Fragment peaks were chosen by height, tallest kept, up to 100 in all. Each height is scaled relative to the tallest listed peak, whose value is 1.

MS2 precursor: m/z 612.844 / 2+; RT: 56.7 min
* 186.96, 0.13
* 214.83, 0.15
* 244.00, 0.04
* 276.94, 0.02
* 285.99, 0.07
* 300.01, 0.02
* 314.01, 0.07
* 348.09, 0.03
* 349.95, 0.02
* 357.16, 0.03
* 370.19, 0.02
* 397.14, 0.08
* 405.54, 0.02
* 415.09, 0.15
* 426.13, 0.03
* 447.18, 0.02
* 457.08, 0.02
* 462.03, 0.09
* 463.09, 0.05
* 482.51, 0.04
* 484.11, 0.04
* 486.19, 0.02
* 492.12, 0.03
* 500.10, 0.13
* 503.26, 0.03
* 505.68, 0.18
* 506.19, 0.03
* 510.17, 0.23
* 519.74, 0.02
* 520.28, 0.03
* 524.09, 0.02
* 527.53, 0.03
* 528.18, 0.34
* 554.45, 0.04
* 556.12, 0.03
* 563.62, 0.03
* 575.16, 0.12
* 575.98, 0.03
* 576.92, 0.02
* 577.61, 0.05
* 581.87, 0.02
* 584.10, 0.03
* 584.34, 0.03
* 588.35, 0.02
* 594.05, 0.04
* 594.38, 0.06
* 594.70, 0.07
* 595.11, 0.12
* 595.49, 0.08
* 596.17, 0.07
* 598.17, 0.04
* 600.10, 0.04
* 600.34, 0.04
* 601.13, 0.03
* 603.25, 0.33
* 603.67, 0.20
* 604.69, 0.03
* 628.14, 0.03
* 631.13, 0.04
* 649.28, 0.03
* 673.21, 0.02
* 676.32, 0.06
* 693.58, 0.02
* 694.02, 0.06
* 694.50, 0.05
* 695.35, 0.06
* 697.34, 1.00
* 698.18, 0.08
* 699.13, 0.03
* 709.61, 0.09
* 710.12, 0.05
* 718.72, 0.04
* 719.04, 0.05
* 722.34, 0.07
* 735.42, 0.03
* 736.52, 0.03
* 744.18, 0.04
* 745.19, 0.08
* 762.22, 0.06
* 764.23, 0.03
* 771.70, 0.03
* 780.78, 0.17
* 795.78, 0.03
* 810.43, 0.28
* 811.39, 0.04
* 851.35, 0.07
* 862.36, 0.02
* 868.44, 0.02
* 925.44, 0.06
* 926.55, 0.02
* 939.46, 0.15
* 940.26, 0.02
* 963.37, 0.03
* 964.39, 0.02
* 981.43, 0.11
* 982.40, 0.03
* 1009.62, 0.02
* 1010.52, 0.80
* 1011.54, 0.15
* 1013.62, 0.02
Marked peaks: {"a2": 186.96, "y2": 244.00, "y3": 357.16, "b4-H2O": 397.14, "b4": 415.09, "y4": 486.19, "y9++": 505.68, "b5-H2O": 510.17, "b5": 528.18, "y5": 600.34, "parent-H2O++": 603.67, "y6": 697.34, "y6 isotope": 698.18, "b7-NH3": 722.34, "y7": 810.43, "y7 isotope": 811.39, "b8-NH3": 851.35, "b8": 868.44, "y8": 939.46, "b9": 981.43, "b9 isotope": 982.40, "y9": 1010.52, "y9 isotope": 1011.54}
Peptide: TIAEIPNELPK
Certainty: confident, 99%
Mods: none; Elemental formula: C55H93N13O18; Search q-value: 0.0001; Neutral mass: 1223.673 Da

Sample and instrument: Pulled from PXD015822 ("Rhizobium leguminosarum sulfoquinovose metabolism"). organism=Rhizobium cf. leguminosarum. Conditions of this sample: material: whole cell lysate; treatment: sulfoquinovose. Enzymatic digestion was performed using trypsin. The peptide ions were fragmented by CID; the mass spectrometer was LTQ Orbitrap Elite. The fragment scans are low resolution (about ±0.5 m/z).